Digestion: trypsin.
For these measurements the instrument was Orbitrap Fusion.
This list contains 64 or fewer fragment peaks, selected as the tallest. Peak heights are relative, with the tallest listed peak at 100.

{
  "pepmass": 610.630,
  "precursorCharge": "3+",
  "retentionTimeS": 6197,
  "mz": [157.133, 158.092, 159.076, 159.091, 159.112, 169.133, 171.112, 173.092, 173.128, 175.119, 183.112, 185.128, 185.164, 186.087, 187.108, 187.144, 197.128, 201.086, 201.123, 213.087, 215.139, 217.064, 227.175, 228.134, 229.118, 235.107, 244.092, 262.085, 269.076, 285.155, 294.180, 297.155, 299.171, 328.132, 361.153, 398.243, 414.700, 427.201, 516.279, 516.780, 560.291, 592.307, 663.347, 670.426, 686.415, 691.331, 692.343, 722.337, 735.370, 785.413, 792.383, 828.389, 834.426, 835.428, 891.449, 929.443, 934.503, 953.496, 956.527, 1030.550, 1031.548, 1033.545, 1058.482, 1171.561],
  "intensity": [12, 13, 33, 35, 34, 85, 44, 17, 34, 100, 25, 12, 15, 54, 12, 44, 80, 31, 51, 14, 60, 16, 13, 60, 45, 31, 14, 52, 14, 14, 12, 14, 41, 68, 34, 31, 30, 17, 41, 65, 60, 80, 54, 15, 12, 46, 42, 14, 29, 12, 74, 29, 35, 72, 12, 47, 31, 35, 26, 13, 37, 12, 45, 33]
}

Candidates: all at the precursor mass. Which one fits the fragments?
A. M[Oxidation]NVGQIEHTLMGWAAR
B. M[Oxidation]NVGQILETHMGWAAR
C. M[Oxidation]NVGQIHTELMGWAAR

B

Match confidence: 0.99
Fragment ions: 158.092 y1-NH3; 159.091 W immonium; 175.119 y1; 262.085 b2; 285.155 internal VGQ; 297.155 b3-CH4SO; 299.171 internal GQI; 361.153 b3; 414.700 y7^2; 560.291 y5; 691.331 y6; 735.370 y13^2; 828.389 y7; 929.443 y8; 1058.482 y9; 1171.561 y10